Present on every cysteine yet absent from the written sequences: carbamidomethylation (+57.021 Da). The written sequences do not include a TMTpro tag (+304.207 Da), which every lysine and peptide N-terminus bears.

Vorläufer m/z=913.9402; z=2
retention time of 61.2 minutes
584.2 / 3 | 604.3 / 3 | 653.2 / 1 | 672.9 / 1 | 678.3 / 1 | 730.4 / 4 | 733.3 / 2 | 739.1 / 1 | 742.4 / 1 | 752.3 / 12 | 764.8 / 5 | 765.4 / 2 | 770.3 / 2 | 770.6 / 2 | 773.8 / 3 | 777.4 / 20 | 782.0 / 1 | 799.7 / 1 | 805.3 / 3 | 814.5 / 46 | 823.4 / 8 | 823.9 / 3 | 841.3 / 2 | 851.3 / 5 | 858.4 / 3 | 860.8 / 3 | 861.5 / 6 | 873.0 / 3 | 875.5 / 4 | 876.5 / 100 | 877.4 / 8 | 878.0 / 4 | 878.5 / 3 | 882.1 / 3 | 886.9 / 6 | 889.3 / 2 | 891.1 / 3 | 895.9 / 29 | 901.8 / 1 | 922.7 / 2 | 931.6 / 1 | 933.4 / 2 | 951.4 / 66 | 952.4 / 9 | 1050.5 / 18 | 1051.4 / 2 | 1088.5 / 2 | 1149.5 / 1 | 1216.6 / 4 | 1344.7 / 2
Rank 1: DNGSVVPDQQDSVY [fairly confident]
PTMs: only the fixed ones; Theoretical neutral mass: 1825.8655 Da; Mass error: +0.2 ppm; Matched intensity: 55%; Cleavages seen: 4 of 13; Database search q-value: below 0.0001; Protein: phosphoserine phosphatase (KY5_1404c, A0A291Q491); Measured neutral mass: 1825.866 Da; Order not fixed by the main ion series: D1-V5, P7-Q9, D11-Y14
Fragment ions: 777.4 = b5; 876.5 = b6; 877.4 = b6 13C; 933.4 = y8-H2O; 951.4 = y8; 952.4 = y8 13C; 1050.5 = y9; 1051.4 = y9 13C; 1216.6 = b9; 1344.7 = b10

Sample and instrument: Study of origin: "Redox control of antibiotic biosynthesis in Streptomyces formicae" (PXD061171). The biological material was derived from Streptomyces formicae. Protease for the digest: trypsin. Acquisition details: instrument Orbitrap Eclipse, fragmentation CID. Fragments were measured at unit resolution, so match them within 0.5 m/z.